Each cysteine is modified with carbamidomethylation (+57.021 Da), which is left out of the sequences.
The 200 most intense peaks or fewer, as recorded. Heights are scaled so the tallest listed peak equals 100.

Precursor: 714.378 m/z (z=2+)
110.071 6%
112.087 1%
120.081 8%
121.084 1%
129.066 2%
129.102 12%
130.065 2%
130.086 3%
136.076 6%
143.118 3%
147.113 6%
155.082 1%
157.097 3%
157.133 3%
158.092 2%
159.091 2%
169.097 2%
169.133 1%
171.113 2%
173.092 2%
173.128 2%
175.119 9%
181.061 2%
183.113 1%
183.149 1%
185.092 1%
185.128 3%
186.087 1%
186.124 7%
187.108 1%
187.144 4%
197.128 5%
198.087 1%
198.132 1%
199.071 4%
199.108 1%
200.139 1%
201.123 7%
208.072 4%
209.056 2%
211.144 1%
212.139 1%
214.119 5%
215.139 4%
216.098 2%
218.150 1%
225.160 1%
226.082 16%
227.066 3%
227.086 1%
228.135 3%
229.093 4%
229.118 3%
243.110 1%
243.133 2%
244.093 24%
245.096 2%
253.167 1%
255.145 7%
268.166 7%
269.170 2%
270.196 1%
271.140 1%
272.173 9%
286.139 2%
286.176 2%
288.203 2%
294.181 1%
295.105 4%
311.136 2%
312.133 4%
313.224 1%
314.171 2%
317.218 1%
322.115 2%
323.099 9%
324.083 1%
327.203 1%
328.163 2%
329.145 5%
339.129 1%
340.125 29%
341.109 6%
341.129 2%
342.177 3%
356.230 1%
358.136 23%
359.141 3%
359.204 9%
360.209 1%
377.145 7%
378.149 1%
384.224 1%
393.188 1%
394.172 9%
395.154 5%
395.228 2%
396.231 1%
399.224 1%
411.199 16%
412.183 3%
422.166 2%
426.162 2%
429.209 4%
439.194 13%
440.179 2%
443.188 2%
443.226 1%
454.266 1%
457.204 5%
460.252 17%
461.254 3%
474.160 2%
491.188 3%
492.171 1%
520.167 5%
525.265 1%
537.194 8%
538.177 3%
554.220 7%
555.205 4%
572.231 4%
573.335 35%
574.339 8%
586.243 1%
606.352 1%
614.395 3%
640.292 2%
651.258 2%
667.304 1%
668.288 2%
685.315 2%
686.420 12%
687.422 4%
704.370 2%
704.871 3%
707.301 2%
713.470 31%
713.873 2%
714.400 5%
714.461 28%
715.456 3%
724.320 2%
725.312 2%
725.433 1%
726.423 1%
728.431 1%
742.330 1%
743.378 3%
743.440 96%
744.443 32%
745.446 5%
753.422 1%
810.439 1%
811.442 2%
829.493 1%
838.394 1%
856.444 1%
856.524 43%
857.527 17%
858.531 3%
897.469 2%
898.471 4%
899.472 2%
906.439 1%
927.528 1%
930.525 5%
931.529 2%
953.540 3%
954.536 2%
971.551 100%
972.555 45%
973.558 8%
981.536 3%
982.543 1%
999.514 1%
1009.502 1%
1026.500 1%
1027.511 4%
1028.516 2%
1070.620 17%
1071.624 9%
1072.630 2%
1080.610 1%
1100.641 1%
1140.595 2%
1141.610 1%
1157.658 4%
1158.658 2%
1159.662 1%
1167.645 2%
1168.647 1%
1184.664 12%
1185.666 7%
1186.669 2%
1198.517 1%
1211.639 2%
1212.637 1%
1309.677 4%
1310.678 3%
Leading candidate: unidentified
Observed mass: 1426.741 Da

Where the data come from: Digest: trypsin. The fragmentation method was HCD, and the measurements were made on Orbitrap Exploris 480.